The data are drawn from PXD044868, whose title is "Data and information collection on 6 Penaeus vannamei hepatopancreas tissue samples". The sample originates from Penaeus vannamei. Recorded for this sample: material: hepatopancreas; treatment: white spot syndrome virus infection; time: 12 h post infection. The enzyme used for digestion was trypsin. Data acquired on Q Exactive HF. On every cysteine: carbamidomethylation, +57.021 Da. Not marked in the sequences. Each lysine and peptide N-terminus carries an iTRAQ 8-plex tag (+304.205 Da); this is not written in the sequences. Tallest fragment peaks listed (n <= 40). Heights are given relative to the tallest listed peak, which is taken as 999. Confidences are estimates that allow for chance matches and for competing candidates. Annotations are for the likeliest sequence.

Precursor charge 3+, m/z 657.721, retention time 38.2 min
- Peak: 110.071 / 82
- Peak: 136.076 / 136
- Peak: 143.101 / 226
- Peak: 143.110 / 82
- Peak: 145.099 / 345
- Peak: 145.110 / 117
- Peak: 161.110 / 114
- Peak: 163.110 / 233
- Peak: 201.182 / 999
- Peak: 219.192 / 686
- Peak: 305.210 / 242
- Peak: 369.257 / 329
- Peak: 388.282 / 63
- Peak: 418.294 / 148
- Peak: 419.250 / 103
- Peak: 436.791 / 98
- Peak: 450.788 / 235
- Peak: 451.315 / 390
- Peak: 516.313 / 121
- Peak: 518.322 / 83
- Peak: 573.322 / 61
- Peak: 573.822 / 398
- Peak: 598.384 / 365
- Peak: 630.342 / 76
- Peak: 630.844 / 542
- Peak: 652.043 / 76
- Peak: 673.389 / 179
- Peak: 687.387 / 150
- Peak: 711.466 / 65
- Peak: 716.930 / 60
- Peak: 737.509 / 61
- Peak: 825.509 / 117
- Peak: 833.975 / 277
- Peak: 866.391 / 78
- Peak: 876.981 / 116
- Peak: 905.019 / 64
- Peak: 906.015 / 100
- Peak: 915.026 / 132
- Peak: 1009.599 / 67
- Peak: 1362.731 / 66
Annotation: 451.32 -> y1 +K; 598.38 -> y2 +F; 711.47 -> y3 +I; 825.51 -> y4 +N; 737.51 -> b1 +K; 369.26 -> b1++; 450.79 -> b2++ +Y; 516.31 -> b3++ +M; 573.82 -> b4++ +D; 630.84 -> b5++ +N; 687.39 -> b6++ +I; 652.04 -> precursor-NH3+++; 136.08 -> imm. Y; 305.21 -> cleaved tag
Candidate: KYMDNIFK
Estimated probability: 99%
PTMs: only the fixed ones; Monoisotopic mass: 1970.1427 Da; Share of listed intensity explained: 41%; Precursor neutral mass: 1970.141 Da; Specificity: one end was not made by the enzyme